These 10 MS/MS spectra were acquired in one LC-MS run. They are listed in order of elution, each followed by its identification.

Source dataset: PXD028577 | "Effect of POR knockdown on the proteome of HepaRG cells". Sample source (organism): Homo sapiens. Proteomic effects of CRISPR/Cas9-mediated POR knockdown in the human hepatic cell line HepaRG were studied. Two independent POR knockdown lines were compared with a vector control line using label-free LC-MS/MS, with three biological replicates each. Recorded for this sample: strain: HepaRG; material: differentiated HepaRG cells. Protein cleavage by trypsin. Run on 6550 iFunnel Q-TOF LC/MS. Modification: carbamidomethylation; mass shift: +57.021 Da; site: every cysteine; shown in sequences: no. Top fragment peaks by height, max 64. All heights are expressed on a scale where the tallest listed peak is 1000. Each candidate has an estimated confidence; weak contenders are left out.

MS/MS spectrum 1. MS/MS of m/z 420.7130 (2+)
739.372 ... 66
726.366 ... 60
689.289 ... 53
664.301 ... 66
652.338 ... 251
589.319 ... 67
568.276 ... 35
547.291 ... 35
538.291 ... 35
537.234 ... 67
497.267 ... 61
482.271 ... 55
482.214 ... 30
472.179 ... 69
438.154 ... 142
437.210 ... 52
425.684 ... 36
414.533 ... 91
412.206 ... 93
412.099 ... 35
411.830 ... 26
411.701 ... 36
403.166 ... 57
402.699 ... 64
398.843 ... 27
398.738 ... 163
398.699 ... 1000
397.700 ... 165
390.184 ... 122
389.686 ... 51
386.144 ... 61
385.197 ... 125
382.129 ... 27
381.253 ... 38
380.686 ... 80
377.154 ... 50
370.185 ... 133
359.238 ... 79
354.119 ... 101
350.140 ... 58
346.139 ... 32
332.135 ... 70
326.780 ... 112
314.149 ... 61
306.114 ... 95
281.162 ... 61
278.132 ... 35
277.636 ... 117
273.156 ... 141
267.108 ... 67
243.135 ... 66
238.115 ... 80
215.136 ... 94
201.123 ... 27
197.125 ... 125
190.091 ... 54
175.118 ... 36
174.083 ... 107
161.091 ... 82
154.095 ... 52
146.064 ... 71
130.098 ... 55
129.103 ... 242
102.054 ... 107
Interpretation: TSNSYLR (90%)
From protein: AP-1 complex subunit gamma-1 (AP1G1, O43747)
Peak labels: 175.118 = y1 | 538.291 = y4 | 652.338 = y5 | 739.372 = y6 | 370.185 = y6++ | 161.091 = a2 | 411.701 = precursor-H2O++ | 412.206 = precursor-NH3++

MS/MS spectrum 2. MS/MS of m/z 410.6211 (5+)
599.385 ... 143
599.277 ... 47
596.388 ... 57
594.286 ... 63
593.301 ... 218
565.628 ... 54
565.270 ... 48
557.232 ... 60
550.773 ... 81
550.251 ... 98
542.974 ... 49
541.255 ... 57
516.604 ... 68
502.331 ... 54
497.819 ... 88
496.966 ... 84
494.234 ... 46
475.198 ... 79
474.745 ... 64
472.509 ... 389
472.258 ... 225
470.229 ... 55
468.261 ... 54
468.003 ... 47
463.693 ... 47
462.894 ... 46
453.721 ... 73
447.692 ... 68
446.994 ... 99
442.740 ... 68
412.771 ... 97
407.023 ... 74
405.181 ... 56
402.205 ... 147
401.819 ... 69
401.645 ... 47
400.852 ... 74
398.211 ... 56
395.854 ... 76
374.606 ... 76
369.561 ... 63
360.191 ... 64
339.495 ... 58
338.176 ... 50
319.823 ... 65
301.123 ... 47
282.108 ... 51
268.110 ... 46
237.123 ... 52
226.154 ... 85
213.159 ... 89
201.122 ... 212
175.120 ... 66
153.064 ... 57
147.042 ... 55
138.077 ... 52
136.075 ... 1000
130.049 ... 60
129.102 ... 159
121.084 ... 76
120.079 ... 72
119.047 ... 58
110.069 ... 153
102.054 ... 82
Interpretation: YTCHVQHEGLPKPLTLR (90%)
Peak labels: 175.120 = y1 | 502.331 = y4 | 599.385 = y5 | 412.771 = y7++ | 497.819 = y9++ | 463.693 = b7++ | 237.123 = a2 | 407.023 = precursor-H2O^5 | 494.234 = int. VQHE | 102.054 = imm(E) | 110.069 = imm(H) | 136.075 = imm(Y)

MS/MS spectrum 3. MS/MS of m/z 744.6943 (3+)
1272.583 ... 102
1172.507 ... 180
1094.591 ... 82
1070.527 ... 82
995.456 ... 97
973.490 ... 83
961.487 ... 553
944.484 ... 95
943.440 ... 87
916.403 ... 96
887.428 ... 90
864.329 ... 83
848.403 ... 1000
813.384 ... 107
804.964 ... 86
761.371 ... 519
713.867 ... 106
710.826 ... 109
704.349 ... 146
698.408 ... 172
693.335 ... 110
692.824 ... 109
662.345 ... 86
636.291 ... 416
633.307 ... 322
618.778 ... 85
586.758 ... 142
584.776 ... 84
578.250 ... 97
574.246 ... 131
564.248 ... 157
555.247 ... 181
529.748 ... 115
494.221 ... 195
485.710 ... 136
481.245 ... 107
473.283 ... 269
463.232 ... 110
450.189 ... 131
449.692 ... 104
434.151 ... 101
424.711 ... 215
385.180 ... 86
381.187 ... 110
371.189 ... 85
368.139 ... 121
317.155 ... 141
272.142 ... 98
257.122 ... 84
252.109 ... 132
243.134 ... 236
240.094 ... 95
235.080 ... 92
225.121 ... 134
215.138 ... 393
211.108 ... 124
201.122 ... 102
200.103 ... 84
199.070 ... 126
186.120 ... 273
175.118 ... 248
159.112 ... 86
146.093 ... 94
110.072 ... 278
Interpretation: ELSENSQQAANVLSGACGLQR (99%)
From protein: Acyl-coenzyme A synthetase ACSM2A, mitochondrial (ACSM2A, Q08AH3)
Peak labels: 175.118 = y1 | 473.283 = y4 | 633.307 = y5 | 317.155 = y5++ | 704.349 = y6 | 761.371 = y7 | 381.187 = y7++ | 848.403 = y8 | 424.711 = y8++ | 961.487 = y9 | 481.245 = y9++ | 887.428 = y17++ | 995.456 = y19++ | 243.134 = b2 | 916.403 = b8 | 1172.507 = b11 | 713.867 = y14-H2O++ | 943.440 = y18-NH3++ | 225.121 = b2-H2O | 555.247 = b5-H2O | 215.138 = a2 | 200.103 = int. QA | 201.122 = int. LS | 257.122 = int. QQ | 385.180 = int. QAAN

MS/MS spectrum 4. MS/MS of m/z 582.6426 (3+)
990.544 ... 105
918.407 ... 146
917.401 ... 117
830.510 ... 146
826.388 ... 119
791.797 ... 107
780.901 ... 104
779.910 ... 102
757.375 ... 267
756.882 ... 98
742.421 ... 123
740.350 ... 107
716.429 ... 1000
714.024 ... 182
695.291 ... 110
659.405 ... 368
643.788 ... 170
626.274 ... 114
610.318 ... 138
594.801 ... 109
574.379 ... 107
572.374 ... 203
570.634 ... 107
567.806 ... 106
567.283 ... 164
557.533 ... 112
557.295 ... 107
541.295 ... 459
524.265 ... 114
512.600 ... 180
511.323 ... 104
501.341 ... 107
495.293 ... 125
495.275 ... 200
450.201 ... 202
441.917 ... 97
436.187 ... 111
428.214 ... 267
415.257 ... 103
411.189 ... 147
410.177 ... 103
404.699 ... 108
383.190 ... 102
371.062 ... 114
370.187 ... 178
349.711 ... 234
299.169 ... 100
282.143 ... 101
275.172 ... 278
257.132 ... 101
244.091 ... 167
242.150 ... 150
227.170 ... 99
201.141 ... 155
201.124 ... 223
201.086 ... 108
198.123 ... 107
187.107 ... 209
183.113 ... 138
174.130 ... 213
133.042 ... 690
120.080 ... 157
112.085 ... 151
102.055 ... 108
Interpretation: QVAELSECIGSALIQK (99%)
From protein: Long-chain-fatty-acid--CoA ligase 1 (ACSL1, P33121)
Peak labels: 275.172 = y2 | 501.341 = y4 | 572.374 = y5 | 659.405 = y6 | 716.429 = y7 | 415.257 = y8++ | 495.275 = y9++ | 299.169 = b3 | 428.214 = b4 | 541.295 = b5 | 757.375 = b7 | 917.401 = b8 | 349.711 = y7-H2O++ | 594.801 = y11-NH3++ | 282.143 = b3-NH3 | 411.189 = b4-NH3 | 524.265 = b5-NH3 | 610.318 = b6-H2O | 740.350 = b7-NH3 | 183.113 = int. LS-H2O | 201.086 = int. AE | 201.124 = int. LS | 242.150 = int. IQ | 102.055 = imm(E) | 133.042 = imm(C(cam))

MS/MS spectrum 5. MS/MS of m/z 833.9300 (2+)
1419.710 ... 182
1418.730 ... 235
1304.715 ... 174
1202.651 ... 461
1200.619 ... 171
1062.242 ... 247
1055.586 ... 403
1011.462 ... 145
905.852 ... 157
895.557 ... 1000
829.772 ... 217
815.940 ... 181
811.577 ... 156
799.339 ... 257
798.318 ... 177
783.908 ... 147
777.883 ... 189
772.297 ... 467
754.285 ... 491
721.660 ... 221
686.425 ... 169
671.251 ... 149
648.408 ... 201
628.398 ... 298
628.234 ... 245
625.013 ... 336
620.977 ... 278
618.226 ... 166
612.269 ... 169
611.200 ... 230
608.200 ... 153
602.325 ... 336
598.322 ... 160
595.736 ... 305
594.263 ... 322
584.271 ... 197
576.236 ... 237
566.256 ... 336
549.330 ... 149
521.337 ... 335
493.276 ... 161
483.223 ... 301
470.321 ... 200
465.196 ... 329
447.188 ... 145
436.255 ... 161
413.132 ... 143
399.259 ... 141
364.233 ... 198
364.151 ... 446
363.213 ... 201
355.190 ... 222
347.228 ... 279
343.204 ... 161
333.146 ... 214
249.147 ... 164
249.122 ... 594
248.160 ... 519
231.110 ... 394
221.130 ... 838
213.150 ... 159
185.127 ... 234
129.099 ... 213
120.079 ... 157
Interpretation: TFDTFCPLGPALVTK (99%)
Peak labels: 248.160 = y2 | 347.228 = y3 | 628.398 = y6 | 895.557 = y9 | 1055.586 = y10 | 1202.651 = y11 | 1418.730 = y13 | 249.122 = b2 | 364.151 = b3 | 465.196 = b4 | 612.269 = b5 | 772.297 = b6 | 1419.710 = b13 | 231.110 = b2-H2O | 447.188 = b4-H2O | 594.263 = b5-H2O | 754.285 = b6-H2O | 221.130 = a2 | 584.271 = a5 | 185.127 = int. AL | 436.255 = int. PLGPA | 120.079 = imm(F)

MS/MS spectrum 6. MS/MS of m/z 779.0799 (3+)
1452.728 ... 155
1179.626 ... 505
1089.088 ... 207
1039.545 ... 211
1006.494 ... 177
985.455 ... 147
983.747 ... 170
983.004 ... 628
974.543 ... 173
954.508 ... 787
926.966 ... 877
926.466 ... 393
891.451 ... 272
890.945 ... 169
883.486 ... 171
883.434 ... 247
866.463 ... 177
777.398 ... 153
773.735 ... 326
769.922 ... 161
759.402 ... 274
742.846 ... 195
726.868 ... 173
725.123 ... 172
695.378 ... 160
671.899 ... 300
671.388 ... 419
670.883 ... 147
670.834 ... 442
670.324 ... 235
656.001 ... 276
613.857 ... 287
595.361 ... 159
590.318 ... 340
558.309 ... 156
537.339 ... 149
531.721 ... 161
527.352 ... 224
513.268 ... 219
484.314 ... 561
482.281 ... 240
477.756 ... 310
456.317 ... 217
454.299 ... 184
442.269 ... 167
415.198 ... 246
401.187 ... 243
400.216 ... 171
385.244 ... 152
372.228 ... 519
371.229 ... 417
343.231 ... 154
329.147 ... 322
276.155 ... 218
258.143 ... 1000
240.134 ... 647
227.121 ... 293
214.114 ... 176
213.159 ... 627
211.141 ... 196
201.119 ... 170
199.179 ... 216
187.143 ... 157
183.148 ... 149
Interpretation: GTVLLADNVICPGAPDFLAHVR (99%)
From protein: Catechol O-methyltransferase (COMT, P21964)
Peak labels: 482.281 = y4 | 595.361 = y5 | 954.508 = y8 | 477.756 = y8++ | 1179.626 = y11 | 590.318 = y11++ | 670.324 = y12++ | 1452.728 = y13 | 726.868 = y13++ | 890.945 = y16++ | 926.466 = y17++ | 983.004 = y18++ | 1039.545 = y19++ | 1089.088 = y20++ | 258.143 = b3 | 371.229 = b4 | 484.314 = b5 | 883.486 = b9 | 240.134 = b3-H2O | 537.339 = b6-H2O | 866.463 = b9-NH3 | 343.231 = a4 | 456.317 = a5 | 213.159 = int. VL | 329.147 = int. DNV | 891.451 = y16++ iso1

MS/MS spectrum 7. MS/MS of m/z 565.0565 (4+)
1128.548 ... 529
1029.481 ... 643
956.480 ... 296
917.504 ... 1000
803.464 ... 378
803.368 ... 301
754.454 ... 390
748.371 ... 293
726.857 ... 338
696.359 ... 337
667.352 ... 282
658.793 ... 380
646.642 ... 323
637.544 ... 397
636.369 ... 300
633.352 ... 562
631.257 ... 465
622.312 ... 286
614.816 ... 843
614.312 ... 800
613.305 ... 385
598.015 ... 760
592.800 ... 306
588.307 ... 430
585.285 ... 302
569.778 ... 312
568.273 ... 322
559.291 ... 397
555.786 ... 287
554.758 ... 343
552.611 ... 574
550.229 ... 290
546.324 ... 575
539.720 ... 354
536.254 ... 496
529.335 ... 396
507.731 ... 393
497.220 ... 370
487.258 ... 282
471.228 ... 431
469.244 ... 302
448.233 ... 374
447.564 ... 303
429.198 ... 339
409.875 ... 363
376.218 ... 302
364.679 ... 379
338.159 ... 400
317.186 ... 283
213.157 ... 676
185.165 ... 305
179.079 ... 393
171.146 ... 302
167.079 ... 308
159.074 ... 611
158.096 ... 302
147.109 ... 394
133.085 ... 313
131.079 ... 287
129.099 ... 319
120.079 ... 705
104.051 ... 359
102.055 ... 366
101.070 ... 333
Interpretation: ASIAGHMFDVVVIGGGISGLSAAK (90%)
From protein: Amine oxidase [flavin-containing] A (MAOA, P21397)
Peak labels: 376.218 = y4 | 546.324 = y6 | 633.352 = y7 | 803.464 = y9 | 917.504 = y11 | 159.074 = b2 | 1029.481 = b10 | 1128.548 = b11 | 614.312 = b12++ | 131.079 = a2 | 104.051 = imm(M) | 120.079 = imm(F) | 614.816 = b12++ iso1

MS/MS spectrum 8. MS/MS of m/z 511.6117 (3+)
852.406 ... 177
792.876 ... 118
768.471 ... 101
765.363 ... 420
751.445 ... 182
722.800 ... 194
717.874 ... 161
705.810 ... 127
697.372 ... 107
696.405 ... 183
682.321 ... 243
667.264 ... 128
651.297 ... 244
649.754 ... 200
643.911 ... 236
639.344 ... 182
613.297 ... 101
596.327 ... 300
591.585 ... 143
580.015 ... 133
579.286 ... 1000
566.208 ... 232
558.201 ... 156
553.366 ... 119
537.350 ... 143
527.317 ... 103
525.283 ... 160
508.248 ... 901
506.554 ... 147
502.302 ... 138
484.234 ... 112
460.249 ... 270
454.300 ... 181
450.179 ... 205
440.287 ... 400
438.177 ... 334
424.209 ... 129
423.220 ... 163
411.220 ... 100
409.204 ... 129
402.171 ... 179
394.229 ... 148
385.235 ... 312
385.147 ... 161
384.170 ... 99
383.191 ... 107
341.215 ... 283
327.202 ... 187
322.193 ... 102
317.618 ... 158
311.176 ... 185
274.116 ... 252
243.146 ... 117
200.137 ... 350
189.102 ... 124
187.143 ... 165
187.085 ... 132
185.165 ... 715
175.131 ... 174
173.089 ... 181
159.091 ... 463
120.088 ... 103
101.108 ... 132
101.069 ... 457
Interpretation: VLNLIQSWADAFR (99%)
From protein: Target of Myb1 membrane trafficking protein (TOM1, O60784)
Peak labels: 322.193 = y2 | 508.248 = y4 | 579.286 = y5 | 765.363 = y6 | 383.191 = y6++ | 852.406 = y7 | 327.202 = b3 | 440.287 = b4 | 553.366 = b5 | 768.471 = b7 | 751.445 = b7-NH3 | 185.165 = a2 | 341.215 = int. LNL | 454.300 = int. LNLI | 159.091 = imm(W)

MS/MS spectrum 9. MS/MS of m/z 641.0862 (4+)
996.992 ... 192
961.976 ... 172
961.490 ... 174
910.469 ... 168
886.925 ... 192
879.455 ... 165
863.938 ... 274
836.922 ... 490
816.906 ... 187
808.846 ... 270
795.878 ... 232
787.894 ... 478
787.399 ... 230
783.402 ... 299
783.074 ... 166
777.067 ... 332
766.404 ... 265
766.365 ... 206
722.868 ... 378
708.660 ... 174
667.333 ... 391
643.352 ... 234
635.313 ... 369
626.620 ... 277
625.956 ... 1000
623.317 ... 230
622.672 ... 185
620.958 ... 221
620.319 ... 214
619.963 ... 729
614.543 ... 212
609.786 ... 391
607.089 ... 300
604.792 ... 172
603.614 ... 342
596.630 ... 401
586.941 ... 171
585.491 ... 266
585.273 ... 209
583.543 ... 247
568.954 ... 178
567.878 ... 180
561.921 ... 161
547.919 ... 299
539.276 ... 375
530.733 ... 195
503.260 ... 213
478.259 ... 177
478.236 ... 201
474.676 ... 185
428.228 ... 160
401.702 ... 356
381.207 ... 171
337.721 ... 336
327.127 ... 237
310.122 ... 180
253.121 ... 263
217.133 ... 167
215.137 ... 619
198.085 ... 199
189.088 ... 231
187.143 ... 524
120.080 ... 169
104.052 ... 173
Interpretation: TIQNLATFVELLGLHHFMDSFK (90%)
From protein: Arylacetamide deacetylase (AADAC, P22760)
Peak labels: 381.207 = y3 | 609.786 = y10++ | 722.868 = y12++ | 787.399 = y13++ | 836.922 = y14++ | 910.469 = y15++ | 783.074 = y20+++ | 215.137 = b2 | 478.236 = y4-H2O | 187.143 = a2 | 104.052 = imm(M) | 120.080 = imm(F) | 783.402 = y20+++ iso1

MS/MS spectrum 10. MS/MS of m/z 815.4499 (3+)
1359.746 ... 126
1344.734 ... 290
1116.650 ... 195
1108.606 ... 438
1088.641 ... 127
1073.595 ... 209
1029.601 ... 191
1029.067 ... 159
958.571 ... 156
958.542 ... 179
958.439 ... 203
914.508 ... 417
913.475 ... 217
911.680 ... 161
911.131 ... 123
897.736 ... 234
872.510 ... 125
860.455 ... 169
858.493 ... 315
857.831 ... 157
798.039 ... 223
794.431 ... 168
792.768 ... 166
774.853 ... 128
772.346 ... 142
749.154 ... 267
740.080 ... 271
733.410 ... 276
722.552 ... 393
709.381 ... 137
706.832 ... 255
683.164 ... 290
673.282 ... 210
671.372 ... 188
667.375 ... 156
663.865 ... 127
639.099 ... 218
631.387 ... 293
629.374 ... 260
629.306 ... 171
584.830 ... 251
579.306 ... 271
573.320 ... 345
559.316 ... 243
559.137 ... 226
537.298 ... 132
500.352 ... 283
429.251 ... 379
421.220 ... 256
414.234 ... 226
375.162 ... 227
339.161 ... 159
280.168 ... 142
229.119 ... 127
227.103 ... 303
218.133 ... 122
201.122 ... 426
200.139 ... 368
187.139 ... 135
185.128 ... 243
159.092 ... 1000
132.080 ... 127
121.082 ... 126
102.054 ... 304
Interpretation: DLPPSVHLLTLASWGPEMVLLR (90%)
From protein: Lysosomal alpha-mannosidase (MAN2B1, O00754)
Peak labels: 500.352 = y4 | 631.387 = y5 | 429.251 = y7++ | 914.508 = y8 | 1108.606 = y20++ | 229.119 = b2 | 1073.595 = b10 | 537.298 = b10++ | 629.374 = b12++ | 1344.734 = b13 | 794.431 = b15++ | 584.830 = b11-H2O++ | 663.865 = b13-H2O++ | 201.122 = a2 | 421.220 = int. PSVH | 102.054 = imm(E) | 159.092 = imm(W)